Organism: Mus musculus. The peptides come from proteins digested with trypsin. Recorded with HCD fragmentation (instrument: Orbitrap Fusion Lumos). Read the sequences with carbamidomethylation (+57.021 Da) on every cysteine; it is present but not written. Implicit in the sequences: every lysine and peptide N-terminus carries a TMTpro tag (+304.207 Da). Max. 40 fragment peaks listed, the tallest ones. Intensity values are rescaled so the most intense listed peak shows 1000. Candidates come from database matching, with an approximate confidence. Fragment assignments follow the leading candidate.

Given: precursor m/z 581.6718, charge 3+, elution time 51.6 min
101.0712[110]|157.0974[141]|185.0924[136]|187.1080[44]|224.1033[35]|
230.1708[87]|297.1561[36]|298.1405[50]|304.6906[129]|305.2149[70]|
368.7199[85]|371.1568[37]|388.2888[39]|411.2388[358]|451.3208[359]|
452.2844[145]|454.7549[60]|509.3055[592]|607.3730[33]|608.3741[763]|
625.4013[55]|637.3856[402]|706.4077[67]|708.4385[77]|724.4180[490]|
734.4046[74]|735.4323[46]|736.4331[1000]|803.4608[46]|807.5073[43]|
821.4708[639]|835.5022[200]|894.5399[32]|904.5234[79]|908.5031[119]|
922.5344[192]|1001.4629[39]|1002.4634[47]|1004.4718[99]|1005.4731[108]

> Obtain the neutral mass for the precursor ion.
The expression (m/z − 1.00728) × 3 evaluates to 1741.994 Da.

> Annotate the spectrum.
736.4331: b4, 608.3741: b3, 821.4708: y5, 509.3055: b2, 724.4180: y4, 637.3856: y3, 451.3208: y1, 411.2388: y5++, 835.5022: b5, 922.5344: b6, 452.2844: b1, 157.0974: int. GV, 185.0924: int. SP, 908.5031: y6, 101.0712: imm. Q, 904.5234: b6-H2O, 708.4385: a4, 305.2149: whole tag, 706.4077: y4-H2O, 454.7549: y6++, 803.4608: y5-H2O, 187.1080: int. VS, 807.5073: a5, 371.1568: int. PSGE, 894.5399: a6

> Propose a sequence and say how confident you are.
FGVQVSPSGEK (high)

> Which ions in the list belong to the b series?
b1, b2, b3, b4, b5 and b6.

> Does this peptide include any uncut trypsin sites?
Missed sites: 0.

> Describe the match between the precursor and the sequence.
The theoretical m/z is 581.6693, which gives an error of +4.3 ppm.